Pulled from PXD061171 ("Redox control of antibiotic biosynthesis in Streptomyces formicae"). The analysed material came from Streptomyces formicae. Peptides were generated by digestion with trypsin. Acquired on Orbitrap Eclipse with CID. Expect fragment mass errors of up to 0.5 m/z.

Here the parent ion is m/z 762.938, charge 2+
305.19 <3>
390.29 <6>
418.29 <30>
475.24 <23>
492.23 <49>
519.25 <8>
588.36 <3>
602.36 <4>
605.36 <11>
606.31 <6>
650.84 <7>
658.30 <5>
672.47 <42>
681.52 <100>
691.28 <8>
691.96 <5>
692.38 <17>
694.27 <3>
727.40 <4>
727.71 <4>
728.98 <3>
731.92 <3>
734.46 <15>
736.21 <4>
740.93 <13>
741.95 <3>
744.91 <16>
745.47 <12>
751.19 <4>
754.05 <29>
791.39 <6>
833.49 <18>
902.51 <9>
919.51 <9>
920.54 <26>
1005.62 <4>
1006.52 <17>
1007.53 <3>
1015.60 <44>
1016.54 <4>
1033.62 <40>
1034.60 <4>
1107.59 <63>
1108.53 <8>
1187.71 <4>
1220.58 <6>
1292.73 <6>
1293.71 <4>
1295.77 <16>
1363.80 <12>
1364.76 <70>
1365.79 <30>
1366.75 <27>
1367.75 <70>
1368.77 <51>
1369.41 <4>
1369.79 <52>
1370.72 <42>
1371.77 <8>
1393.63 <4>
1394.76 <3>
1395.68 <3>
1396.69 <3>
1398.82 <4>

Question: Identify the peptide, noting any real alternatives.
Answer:
1. [TMTpro]-LTSQVSLPGRY | 0.99

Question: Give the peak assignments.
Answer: a1 = 390.29; b1 = 418.29; y4-NH3 = 475.24; y4 = 492.23; b2 = 519.25; y5 = 605.36; b10 2+ = 672.47; y6 = 692.38; b4 = 734.46; precursor-H2O 2+ = 754.05; y7 = 791.39; b5 = 833.49; b6-H2O or y8-NH3 = 902.51; y8 = 919.51; b6 = 920.54; a7 = 1005.62; y9 = 1006.52; y9 isotope = 1007.53; b7-H2O = 1015.60; b7 = 1033.62; b7 isotope = 1034.60; y10 = 1107.59; y10 isotope = 1108.53; b9 = 1187.71

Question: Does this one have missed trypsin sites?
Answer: Yes; the enzyme missed 1, after R10.

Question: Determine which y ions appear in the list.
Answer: y4, y5, y6, y7, y8, y9 and y10.

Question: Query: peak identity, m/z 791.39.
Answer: The signal at m/z 791.39 corresponds to y7, namely the last 7 residues (VSLPGRY), charge 1+.